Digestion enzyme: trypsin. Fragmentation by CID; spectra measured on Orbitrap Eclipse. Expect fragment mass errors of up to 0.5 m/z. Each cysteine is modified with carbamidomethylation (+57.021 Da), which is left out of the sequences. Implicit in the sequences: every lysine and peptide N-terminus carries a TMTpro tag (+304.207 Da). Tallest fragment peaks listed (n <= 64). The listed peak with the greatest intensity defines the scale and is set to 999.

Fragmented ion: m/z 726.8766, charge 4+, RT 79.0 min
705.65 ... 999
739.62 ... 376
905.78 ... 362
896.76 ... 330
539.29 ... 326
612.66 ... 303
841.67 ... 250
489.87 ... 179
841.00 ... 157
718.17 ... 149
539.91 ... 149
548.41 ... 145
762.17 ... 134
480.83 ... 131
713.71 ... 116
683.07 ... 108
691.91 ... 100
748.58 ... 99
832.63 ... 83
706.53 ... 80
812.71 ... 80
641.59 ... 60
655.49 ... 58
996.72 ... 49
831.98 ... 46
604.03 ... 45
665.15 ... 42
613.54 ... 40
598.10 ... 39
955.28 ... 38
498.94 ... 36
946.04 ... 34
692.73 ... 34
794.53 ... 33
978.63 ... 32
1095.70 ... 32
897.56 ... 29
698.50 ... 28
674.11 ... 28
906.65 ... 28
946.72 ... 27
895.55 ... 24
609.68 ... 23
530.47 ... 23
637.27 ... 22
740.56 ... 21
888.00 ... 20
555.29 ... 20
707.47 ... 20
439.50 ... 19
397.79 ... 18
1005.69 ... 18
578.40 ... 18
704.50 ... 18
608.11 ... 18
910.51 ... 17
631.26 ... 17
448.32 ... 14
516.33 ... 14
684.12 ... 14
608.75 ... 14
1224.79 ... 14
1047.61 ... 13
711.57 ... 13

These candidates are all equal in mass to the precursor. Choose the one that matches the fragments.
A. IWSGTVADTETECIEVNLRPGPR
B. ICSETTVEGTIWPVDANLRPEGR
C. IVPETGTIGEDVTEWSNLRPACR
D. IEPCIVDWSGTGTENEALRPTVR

Option: B; peptide: ICSETTVEGTIWPVDANLRPEGR. Matched b and y ions by option: 6 for A, 19 for B, 2 for C and 3 for D.

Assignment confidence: 99%
Identified fragments: y11 2+ 612.66, y12 2+ +W 705.65, y13 2+ +I 762.17, y14 2+ +T 812.71, y15 2+ +G 841.00, y16 2+ +E 905.78, y17 2+ +V 955.28, b4 794.53, b6 +TT 996.72, b7 +V 1095.70, b7 2+ 548.41, b10 2+ +EGT 691.91, b11 2+ +I 748.58, y16-H2O 2+ 896.76, b6-H2O 978.63, b11-H2O 2+ 739.62, y7 or b12 2+ 841.67